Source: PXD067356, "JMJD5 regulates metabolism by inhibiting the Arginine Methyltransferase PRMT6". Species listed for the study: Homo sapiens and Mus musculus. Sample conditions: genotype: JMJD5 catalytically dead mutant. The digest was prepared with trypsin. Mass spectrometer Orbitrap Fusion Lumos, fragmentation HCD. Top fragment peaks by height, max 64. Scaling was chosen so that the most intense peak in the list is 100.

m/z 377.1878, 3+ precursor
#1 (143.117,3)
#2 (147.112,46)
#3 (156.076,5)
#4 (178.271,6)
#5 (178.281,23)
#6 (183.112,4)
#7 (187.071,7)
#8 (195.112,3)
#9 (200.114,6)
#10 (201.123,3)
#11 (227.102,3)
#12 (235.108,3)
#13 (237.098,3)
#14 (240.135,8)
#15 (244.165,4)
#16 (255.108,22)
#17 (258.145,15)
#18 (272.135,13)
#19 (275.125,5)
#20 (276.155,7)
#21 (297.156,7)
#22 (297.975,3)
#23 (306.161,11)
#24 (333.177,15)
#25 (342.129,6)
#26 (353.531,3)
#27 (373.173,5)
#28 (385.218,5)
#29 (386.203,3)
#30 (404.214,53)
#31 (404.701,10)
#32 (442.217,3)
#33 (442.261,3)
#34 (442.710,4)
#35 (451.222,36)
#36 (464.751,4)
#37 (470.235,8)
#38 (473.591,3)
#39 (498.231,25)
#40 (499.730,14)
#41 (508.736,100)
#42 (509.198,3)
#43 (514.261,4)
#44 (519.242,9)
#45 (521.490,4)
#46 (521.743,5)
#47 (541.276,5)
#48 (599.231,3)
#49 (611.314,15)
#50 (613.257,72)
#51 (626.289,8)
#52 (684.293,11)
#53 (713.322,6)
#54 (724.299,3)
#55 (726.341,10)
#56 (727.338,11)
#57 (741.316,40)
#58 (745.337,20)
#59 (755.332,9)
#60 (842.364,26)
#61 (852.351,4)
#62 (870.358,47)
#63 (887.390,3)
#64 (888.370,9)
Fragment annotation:
* 147.112 = y(1)
* 276.155 = y(2)
* 333.177 = y(3)
* 404.214 = y(4)
* 519.242 = y(5)
* 745.337 = y(7)
* 373.173 = y(7) 2+
* 451.222 = y(8) 2+
* 508.736 = y(9) 2+
* 385.218 = b(3)
* 611.314 = b(5)
* 306.161 = b(5) 2+
* 726.341 = b(6)
* 258.145 = y(2)-H2O
* 386.203 = y(4)-H2O
* 442.217 = y(8)-H2O 2+
* 442.710 = y(8)-NH3 2+
* 499.730 = y(9)-H2O 2+
* 297.156 = b(5)-H2O 2+
* 201.123 = a(2)
* 187.071 = internal DA
* 227.102 = internal PE
* 272.135 = internal DR
* 342.129 = internal PED
* 498.231 = internal DRPE
* 599.231 = internal PEDAGE
Peptide matches: {"IDRPEDAGEK": "99%"}
Modified residues: none
Formula: C46H76N14O19
Theoretical neutral mass: 1128.5411 Da
Precursor error: +0.4 ppm
Explained intensity: 53%
Bonds covered: 8 of 9
Order not shown by the fragments: P4-E5